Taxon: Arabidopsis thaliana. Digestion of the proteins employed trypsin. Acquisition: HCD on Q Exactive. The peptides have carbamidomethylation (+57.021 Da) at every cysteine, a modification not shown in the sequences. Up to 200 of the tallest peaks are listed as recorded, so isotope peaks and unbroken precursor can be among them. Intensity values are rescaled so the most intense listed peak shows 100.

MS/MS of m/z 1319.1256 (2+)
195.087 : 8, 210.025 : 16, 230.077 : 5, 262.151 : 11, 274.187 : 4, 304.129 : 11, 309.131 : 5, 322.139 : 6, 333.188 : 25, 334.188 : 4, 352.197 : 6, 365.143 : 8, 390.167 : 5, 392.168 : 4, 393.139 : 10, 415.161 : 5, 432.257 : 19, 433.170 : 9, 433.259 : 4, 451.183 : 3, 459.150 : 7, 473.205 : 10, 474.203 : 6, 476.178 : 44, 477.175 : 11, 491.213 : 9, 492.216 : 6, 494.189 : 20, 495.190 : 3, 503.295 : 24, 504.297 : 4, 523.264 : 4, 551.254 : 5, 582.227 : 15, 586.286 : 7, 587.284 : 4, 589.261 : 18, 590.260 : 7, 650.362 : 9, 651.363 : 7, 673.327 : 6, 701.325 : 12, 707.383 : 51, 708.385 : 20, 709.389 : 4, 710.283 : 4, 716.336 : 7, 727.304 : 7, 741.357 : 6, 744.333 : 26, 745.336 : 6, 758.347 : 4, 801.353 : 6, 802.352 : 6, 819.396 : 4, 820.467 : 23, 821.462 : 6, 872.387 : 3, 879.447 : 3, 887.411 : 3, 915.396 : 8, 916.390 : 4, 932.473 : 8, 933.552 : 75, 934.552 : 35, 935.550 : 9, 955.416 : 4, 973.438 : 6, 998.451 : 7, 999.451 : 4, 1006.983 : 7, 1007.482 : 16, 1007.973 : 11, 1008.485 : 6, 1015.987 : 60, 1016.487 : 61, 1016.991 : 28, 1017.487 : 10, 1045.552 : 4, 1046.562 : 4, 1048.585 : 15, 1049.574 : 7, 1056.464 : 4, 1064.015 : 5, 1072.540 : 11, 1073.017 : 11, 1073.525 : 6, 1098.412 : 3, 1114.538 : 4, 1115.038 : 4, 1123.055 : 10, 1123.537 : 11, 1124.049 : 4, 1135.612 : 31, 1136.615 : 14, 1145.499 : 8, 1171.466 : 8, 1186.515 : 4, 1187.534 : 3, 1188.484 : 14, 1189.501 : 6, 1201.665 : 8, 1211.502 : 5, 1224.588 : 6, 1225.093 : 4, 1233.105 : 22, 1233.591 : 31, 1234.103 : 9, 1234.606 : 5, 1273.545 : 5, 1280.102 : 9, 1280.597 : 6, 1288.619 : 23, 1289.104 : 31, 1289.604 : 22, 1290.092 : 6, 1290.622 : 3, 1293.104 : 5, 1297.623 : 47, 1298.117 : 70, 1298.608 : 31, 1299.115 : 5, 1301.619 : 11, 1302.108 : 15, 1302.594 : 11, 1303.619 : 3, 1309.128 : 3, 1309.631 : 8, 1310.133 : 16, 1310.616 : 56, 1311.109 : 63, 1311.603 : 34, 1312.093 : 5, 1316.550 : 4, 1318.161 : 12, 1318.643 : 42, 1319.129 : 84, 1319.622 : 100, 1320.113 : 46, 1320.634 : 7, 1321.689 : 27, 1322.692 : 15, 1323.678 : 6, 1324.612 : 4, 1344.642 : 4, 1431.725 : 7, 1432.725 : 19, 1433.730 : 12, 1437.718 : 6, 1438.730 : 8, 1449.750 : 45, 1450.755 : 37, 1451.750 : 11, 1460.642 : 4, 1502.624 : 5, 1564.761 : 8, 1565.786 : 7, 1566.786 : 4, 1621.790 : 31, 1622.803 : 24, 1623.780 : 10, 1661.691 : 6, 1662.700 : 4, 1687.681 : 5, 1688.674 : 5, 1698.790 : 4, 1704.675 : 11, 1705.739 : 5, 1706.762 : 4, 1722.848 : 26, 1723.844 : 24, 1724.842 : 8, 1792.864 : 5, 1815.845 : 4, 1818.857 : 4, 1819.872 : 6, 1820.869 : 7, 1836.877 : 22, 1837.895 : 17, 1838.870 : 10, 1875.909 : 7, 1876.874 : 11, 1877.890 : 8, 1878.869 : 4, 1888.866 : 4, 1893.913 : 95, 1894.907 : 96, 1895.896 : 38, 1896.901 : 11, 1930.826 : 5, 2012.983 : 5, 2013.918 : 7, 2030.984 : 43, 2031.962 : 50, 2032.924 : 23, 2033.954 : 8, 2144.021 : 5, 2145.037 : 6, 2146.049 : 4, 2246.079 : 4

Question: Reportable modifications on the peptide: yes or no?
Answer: Yes. Modification entry: carbamylation on the N-terminus.

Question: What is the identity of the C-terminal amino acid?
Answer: R = arginine.

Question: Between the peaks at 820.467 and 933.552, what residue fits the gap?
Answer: The difference is 113.085, which corresponds to leucine or isoleucine (L/I), residue mass 113.084.

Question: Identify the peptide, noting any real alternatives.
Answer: [+43.0058]-EGYTIHGNTGDQWSDLLGFAVASR
Probability correct: 90%

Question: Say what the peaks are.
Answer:
1894.907 y(18) 13C
1893.913 y(18)
933.552 y(9)
1311.109 precursor-NH3 2+ 13C
1016.487 y(19) 2+ 13C
1015.987 y(19) 2+
1310.616 precursor-NH3 2+
707.383 y(7)
1449.750 y(13)
476.178 b(4)-H2O
2030.984 y(19)
1895.896 y(18) 13C2
1450.755 y(13) 13C
934.552 y(9) 13C
1311.603 precursor-NH3 2+ 13C2
1135.612 y(11)
1621.790 y(15)
1016.991 y(19) 2+ 13C2
1321.689 y(12)
1722.848 y(16)
744.333 b(6)
333.188 y(3)
503.295 y(5)
1723.844 y(16) 13C
1622.803 y(15) 13C
820.467 y(8)
1233.105 y(23) 2+
1836.877 y(17)
708.385 y(7) 13C
494.189 b(4)
1432.725 y(13)-NH3
432.257 y(4)
589.261 b(5)-H2O
1837.895 y(17) 13C
1007.482 y(19)-NH3 2+
1322.692 y(12) 13C
1048.585 y(10)
1136.615 y(11) 13C
1188.484 b(11)
1433.730 y(13)-NH3 13C
1451.750 y(13) 13C2
1072.540 y(20) 2+
1896.901 y(18) 13C3
1876.874 y(18)-NH3
1704.675 b(15)
304.129 int. GYT-H2O
262.151 y(2)
1017.487 y(19) 2+ 13C3
393.139 b(3)
1123.055 y(21) 2+
935.550 y(9) 13C2
650.362 y(6)
915.396 b(8)
1171.466 b(11)-NH3
1877.890 y(18)-NH3 13C
1564.761 y(14)
1724.842 y(16) 13C2
195.087 int. HG
365.143 a(3)
590.260 b(5)-H2O 13C
1431.725 y(13)-H2O
651.363 y(6) 13C
1820.869 y(17)-NH3 13C
716.336 a(6)
1006.983 y(19)-H2O 2+
2013.918 y(19)-NH3
1875.909 y(18)-H2O
801.353 b(7)
745.336 b(6) 13C
1819.872 y(17)-NH3
352.197 int. TIH
802.352 b(7) 13C
322.139 int. GYT
1224.588 y(23)-NH3 2+
309.131 int. HGN
1502.624 b(13)
230.077 b(2)
1064.015 y(20)-NH3 2+
1687.681 b(15)-NH3
1688.674 b(15)-NH3 13C
2012.983 y(19)-H2O
504.297 y(5) 13C
1114.538 y(21)-NH3 2+
334.188 int. TIH-H2O
1225.093 y(23)-NH3 2+ 13C
1818.857 y(17)-H2O
433.259 y(4) 13C
709.389 y(7) 13C2
1115.038 y(21)-NH3 2+ 13C
1316.550 b(12)
495.190 b(4) 13C